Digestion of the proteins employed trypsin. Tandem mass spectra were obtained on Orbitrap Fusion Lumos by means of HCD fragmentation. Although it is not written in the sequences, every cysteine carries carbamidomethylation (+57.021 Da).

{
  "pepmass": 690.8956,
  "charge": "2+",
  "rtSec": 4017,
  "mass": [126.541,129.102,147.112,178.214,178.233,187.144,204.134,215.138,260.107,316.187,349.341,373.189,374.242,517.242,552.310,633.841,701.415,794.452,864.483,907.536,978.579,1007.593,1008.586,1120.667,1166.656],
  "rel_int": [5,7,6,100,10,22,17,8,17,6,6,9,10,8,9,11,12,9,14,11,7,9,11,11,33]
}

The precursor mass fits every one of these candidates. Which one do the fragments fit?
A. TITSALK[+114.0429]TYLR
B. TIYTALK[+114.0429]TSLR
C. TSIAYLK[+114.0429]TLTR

It is A, TITSALK[+114.0429]TYLR.

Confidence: 99%
Peak labels:
  1166.656 y9
  187.144 a2
  907.536 y6
  794.452 y5
  552.310 y4
  215.138 b2
  978.579 y7
  316.187 b3